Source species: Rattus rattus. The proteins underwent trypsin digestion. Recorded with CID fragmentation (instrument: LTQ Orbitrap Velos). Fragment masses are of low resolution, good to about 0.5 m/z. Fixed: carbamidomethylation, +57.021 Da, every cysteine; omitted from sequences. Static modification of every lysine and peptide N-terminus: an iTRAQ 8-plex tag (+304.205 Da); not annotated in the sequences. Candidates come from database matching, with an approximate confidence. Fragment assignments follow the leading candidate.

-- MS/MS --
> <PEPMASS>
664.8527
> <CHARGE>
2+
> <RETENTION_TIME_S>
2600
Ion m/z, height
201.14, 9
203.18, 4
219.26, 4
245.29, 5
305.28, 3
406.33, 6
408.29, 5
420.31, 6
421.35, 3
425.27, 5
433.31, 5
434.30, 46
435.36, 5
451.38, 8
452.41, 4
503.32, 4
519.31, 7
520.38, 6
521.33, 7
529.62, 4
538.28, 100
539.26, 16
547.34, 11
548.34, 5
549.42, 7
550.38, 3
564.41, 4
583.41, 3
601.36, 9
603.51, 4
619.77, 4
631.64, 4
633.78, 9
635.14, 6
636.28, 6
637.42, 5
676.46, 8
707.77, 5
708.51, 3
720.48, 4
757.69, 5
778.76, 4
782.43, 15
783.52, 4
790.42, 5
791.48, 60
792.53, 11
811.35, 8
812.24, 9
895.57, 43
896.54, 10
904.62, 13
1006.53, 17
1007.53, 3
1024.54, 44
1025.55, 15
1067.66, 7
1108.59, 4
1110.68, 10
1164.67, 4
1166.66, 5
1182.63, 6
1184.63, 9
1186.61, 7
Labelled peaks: 425.27 is y3 +YSR | 538.28 is y4 +L | 782.43 is y6 +ED | 895.57 is y7 +I | 434.30 is b1 +E | 547.34 is b2 +I | 676.46 is b3 +E | 791.48 is b4 +D | 904.62 is b5 +L | 1067.66 is b6 +Y | 408.29 is y3-NH3 | 521.33 is y4-NH3 | 636.28 is y5-NH3 | 406.33 is a1 | 519.31 is a2 | 435.36 is b1 iso1 | 539.26 is y4 iso1 | 548.34 is b2 iso1 | 783.52 is y6 iso1 | 792.53 is b4 iso1 | 896.54 is y7 iso1
What it could be:
#1 EIEDLYSR [confident]
Precursor mass error: -1.4 ppm; Measured neutral mass: 1327.691 Da; Order not shown by the fragments: S7-R8